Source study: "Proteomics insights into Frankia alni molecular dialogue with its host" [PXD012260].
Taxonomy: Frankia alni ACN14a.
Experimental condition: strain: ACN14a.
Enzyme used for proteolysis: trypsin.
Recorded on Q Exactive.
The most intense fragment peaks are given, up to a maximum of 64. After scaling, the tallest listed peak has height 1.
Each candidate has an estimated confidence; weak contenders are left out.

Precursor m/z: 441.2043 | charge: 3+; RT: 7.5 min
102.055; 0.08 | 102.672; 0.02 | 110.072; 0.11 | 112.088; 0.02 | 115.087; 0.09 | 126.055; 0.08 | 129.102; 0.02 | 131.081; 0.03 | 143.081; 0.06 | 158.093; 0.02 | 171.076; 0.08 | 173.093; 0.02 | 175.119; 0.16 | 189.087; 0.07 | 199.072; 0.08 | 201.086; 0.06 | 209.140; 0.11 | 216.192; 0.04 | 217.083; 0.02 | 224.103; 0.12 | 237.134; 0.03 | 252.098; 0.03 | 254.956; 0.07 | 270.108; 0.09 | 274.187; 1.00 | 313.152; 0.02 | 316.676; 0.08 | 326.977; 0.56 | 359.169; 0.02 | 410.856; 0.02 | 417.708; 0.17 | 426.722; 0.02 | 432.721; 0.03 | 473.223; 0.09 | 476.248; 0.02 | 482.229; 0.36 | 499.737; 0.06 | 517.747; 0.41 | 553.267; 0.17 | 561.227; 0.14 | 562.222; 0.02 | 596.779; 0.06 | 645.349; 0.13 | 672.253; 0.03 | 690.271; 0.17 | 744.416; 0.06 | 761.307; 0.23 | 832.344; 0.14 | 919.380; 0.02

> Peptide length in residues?
Residues: 12.

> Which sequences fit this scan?
- ESAAESDRSDVR, high

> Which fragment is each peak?
102.055 (a1+), 112.088 (imm R-NH3), 115.087 (int(AA-CO)), 143.081 (int(AA)), 158.093 (y1-NH3+), 173.093 (int(AE-CO)), 175.119 (y1+), 189.087 (a2+), 199.072 (b2-H2O+), 201.086 (int(AE)), 217.083 (b2+), 270.108 (b3-H2O+), 274.187 (y2+), 316.676 (y5++), 359.169 (int(SDR)), 417.708 (y7++), 473.223 (y8-H2O++), 476.248 (y4+), 482.229 (y8++), 517.747 (y9++), 553.267 (y10++), 596.779 (y11++), 672.253 (b7-H2O+)

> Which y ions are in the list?
y1, y2, y4, y5, y7, y8, y9, y10 and y11.